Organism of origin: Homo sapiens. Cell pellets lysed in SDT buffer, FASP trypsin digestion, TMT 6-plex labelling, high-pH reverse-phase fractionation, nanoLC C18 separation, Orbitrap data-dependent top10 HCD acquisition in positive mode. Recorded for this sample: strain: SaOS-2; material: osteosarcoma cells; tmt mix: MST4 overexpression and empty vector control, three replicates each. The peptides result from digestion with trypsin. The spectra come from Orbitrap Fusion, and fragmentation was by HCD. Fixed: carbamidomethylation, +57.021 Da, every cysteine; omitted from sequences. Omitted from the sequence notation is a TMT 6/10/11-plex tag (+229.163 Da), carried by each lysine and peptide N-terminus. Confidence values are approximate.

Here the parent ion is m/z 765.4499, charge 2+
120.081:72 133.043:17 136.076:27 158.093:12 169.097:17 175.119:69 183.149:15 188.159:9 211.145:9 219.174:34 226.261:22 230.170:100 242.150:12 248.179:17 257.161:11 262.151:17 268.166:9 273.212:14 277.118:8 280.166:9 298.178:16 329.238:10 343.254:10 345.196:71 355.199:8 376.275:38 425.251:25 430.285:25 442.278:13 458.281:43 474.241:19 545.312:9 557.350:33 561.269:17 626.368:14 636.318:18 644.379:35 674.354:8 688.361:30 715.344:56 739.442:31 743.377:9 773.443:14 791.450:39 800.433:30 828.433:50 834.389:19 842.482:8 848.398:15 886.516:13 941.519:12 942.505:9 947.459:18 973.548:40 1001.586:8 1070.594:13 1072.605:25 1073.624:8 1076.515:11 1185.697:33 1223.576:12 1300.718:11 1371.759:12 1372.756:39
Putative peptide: DLVSFPLSPAVR
Probability: 0.99
Molecular formula: C68[13C]4H117N16[15N]O19 | Mass error: +2.4 ppm | Explained intensity: 56% | Cleavages seen: 8 of 11 | Taxon: Homo sapiens
Matched peaks: 120.081: imm(F), 158.093: y1-NH3, 169.097: int(PA), 175.119: y1, 183.149: int(PL-CO), 211.145: int(PL), 230.170: tag ion, 257.161: y2-NH3, 268.166: int(PAV), 280.166: int(PLS-H2O), 298.178: int(PLS), 345.196: b1, 355.199: int(SPAV), 425.251: y4-NH3, 430.285: a2, 442.278: y4, 458.281: b2, 557.350: b3, 626.368: b4-H2O, 644.379: b4, 739.442: y7, 773.443: b5-H2O, 791.450: b5, 886.516: y8, 973.548: y9, 1001.586: b7, 1070.594: b8-H2O, 1072.605: y10, 1185.697: y11